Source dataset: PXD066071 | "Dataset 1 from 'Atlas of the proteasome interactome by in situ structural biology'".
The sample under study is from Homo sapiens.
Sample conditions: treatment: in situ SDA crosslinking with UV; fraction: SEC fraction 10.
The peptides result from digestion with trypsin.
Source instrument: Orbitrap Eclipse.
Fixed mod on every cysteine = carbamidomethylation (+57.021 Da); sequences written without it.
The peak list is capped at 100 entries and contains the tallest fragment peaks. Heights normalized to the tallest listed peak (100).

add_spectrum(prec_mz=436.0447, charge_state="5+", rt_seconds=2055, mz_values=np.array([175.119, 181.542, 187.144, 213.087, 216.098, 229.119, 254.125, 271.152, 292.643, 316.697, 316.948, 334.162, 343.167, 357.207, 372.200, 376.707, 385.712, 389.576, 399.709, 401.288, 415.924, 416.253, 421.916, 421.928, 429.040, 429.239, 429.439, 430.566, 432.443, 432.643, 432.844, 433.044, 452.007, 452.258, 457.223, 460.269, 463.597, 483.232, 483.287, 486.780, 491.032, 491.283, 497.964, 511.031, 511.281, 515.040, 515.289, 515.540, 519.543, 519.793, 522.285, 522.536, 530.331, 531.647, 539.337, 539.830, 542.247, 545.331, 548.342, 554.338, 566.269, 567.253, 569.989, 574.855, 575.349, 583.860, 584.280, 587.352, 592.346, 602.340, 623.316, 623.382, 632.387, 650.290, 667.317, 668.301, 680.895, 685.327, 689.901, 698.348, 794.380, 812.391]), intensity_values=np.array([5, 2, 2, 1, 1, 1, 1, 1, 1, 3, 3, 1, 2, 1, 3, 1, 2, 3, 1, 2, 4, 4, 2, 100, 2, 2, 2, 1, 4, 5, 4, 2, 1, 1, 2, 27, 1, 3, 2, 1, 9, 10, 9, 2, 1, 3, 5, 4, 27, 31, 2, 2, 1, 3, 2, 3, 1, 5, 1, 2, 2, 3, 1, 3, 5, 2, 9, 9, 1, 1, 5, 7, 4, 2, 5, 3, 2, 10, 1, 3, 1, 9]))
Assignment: TNRPDTLDPALLRPGRLDR, 0.99
Mods: none; Elemental formula: C92H158N32O29; Calculated monoisotopic mass: 2175.1872 Da; Mass error: -0.1 ppm; Explained intensity: 59%; Bonds covered: 11 of 18; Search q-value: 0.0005; Protein match: 26S proteasome regulatory subunit 10B (PSMC6, P62333); Organism: Homo sapiens; Neutral mass: 2175.187 Da; Termini: one end was not made by the enzyme; Order not fixed by the main ion series: T1-N2, L11-R13, P14-D18
Peak assignments:
| m/z | ion |
|---|---|
| 421.928 | y11^3 |
| 460.269 | y12^3 |
| 685.327 | b6 |
| 584.280 | b5 |
| 497.964 | y13^3 |
| 623.382 | y11-H2O^2 |
| 667.317 | b6-H2O |
| 432.643 | parent-NH3^5 |
| 175.119 | y1 |
| 575.349 | y10-NH3^2 |
| 432.844 | parent-NH3^5 isotope |
| 432.443 | parent-H2O^5 |
| 632.387 | y11^2 |
| 539.830 | y9-NH3^2 |
| 531.647 | y14^3 |
| 574.855 | y10-H2O^2 |
| 483.232 | internal-NRPD |
| 668.301 | b6-NH3 |
| 372.200 | b3 |
| 389.576 | y10^3 |
| 567.253 | b5-NH3 |
| 566.269 | b5-H2O |
| 433.044 | parent-NH3^5 2nd isotope |
| 483.287 | y8-NH3^2 |
| 343.167 | b6^2 |
| 539.337 | y9-H2O^2 |
| 680.895 | y12-H2O^2 |
| 457.223 | b8^2 |
| 583.860 | y10^2 |
| 292.643 | b5^2 |
| 229.119 | internal-LD |
| 334.162 | b6-H2O^2 |
| 689.901 | y12^2 |
| 271.152 | internal-NR |
| 216.098 | b2 |
| 569.989 | y15^3 |
| 602.340 | y16^3 |
| 399.709 | b7^2 |
| 542.247 | internal-PDTLD |
| 213.087 | internal-PD |
| 548.342 | y9^2 |
| 357.207 | y6^2 |